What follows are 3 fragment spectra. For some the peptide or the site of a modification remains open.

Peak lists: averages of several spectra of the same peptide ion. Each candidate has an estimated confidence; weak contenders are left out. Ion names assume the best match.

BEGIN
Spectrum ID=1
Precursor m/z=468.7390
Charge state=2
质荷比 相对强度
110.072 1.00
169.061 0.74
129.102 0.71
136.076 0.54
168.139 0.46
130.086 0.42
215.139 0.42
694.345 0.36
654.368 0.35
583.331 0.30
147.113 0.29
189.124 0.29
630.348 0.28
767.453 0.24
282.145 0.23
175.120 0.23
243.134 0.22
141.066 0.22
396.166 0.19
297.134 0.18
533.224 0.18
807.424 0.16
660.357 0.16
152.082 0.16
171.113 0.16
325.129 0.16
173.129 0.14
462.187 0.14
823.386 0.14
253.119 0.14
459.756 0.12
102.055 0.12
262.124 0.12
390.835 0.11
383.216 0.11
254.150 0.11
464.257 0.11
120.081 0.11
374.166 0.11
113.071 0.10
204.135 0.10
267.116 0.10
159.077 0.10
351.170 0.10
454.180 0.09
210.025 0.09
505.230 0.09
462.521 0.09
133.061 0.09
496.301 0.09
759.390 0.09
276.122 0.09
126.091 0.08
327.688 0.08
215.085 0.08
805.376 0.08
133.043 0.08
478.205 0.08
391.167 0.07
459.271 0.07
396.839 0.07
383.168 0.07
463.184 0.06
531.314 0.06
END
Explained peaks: 102.055 is E immonium; 129.102 is y1-H2O; 130.086 is y1-NH3; 147.113 is y1; 204.135 is y2; 215.139 is a2; 243.134 is b2; 351.170 is y3; 464.257 is y4; 630.348 is y6-CH4SO; 694.345 is y6; 759.390 is y7-CH4SO; 805.376 is y7-H2O; 823.386 is y7
Best candidate: IETELM(ox)GK
Confidence: confident, 99%

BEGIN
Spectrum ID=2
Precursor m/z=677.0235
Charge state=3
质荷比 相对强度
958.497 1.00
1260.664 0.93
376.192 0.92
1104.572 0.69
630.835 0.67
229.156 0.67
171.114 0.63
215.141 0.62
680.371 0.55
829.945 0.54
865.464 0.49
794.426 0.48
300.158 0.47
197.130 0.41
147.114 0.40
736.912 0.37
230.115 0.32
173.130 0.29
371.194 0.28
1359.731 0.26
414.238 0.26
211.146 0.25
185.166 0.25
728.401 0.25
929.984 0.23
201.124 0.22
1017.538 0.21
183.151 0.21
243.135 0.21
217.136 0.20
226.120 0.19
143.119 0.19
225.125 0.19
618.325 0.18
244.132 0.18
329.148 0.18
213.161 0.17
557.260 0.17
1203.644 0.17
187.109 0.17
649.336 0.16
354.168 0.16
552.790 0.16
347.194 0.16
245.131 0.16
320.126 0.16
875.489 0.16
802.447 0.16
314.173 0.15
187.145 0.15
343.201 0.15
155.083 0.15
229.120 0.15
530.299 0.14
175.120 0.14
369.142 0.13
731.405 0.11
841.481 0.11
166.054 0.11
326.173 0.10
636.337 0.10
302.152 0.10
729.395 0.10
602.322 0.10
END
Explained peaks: 143.119 is a2; 147.114 is y1; 171.114 is b2; 185.166 is int(LV-CO); 187.109 is int(VS); 201.124 is int(DL-CO); 213.161 is int(LV); 226.120 is int(GVS-H2O); 229.120 is int(DL); 244.132 is int(GVS); 300.158 is b3; 329.148 is int(GEAA); 343.201 is a4; 347.194 is y3; 371.194 is b4; 552.790 is y10 2+; 557.260 is b6; 602.322 is y11 2+; 618.325 is y5; 630.835 is y12 2+; 680.371 is y13 2+; 728.401 is y14-NH3 2+; 731.405 is y6; 736.912 is y14 2+; 794.426 is y15 2+; 802.447 is y7; 829.945 is y16 2+; 865.464 is y17 2+; 929.984 is y18 2+; 958.497 is y19 2+; 1017.538 is y9; 1104.572 is y10; 1203.644 is y11; 1260.664 is y12; 1359.731 is y13
Best candidate: IGEAADLVGVSSQAIRDAEK
Confidence: confident, 99%

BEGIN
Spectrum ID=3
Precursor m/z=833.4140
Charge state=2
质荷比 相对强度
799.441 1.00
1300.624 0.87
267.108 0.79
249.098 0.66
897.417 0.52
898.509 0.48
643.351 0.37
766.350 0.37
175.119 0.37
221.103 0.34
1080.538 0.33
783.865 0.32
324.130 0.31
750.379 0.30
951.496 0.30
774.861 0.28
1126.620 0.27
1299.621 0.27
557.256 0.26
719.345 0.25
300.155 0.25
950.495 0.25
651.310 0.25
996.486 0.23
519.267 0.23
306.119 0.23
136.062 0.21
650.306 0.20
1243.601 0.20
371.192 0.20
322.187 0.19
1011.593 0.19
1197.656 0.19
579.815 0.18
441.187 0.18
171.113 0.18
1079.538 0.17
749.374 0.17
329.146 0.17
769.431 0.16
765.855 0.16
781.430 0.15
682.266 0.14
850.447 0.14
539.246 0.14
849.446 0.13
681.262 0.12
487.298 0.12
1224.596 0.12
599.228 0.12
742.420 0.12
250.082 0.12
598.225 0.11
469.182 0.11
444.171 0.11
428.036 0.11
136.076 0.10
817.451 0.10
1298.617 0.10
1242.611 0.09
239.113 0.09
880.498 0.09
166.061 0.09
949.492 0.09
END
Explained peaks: 171.113 is b2; 175.119 is y1; 300.155 is b3; 329.146 is int(GEAA); 371.192 is b4; 487.298 is y4; 539.246 is b6-H2O; 557.256 is b6; 643.351 is y6-H3PO4; 742.420 is y7-H3PO4; 799.441 is y8-H3PO4; 897.417 is y8; 898.509 is y9-H3PO4; 996.486 is y9; 1011.593 is y10-H3PO4; 1126.620 is y11-H3PO4; 1197.656 is y12-H3PO4; 1224.596 is y11
Best candidate: IGEAADLVGVSS(ph)QAIR
Confidence: likely, 75%
Other candidates: IGEAADLVGVS(ph)SQAIR [unlikely, 25%]
Localization is not certain.

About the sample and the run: Derived from Escherichia coli. Fragmentation by HCD.